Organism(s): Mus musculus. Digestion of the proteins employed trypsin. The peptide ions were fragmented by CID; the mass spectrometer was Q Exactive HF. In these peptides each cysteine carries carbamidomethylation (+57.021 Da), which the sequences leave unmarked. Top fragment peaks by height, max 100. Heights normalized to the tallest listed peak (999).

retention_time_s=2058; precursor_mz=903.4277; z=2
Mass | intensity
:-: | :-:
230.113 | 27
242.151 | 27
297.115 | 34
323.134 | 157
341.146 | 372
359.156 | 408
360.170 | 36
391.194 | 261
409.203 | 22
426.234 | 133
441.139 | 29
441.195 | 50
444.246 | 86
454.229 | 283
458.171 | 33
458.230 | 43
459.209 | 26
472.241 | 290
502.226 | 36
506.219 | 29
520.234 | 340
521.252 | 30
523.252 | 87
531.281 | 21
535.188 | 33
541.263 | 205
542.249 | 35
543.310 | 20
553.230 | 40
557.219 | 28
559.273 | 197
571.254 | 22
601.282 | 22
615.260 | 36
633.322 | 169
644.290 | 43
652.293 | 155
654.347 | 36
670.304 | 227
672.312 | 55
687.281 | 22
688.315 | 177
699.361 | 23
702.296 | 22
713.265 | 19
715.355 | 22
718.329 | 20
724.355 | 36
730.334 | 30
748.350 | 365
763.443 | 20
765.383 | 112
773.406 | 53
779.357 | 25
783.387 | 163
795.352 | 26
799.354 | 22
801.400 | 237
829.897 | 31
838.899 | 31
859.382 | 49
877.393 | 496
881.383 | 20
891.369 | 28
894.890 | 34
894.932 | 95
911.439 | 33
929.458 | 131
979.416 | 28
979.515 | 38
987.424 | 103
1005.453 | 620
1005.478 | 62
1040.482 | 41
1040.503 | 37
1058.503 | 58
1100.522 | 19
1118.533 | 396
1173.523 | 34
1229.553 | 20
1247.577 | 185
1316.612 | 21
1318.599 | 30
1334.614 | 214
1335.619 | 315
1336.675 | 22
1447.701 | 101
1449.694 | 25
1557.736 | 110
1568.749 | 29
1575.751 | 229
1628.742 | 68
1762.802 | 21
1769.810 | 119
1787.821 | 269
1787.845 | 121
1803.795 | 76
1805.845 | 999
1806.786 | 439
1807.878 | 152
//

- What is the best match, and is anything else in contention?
  ETQISELQEDLESER
Probability correct: 99%

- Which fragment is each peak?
  230.113  int. TQ
242.151  int. QI
341.146  b3-H2O+
359.156  b3+
391.194  y3+
444.246  a4+
454.229  b4-H2O+
459.209  int. LESE
472.241  b4+
502.226  y4-H2O+
520.234  y4+
531.281  a5+
541.263  b5-H2O+
542.249  b5-NH3+
559.273  b5+
633.322  y5+
670.304  b6-H2O+
688.315  b6+
724.355  y12++
730.334  y6-H2O+
748.350  y6+
773.406  a7+
783.387  b7-H2O+
801.400  b7+
829.897  y14-H2O++
838.899  y14++
859.382  y7-H2O+
877.393  y7+
929.458  b8+
1005.453  y8+
1040.482  b9-H2O+
1058.503  b9+
1100.522  y9-H2O+
1118.533  y9+
1173.523  b10+
1247.577  y10+
1334.614  y11+
1335.619  y11+ isotope
1447.701  y12+
1557.736  y13-H2O+
1575.751  y13+
1805.845  p+

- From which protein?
  Myosin-9 (Myh9, Q8VDD5), residues 1110 to 1124.

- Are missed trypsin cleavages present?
  Missed cleavages: none.

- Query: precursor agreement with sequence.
  Referenced to the computed m/z of 903.4236, the error is +4.5 ppm.

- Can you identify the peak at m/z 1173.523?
  m/z 1173.523 corresponds to b10+, i.e. the first 10 residues (ETQISELQED), charge 1+.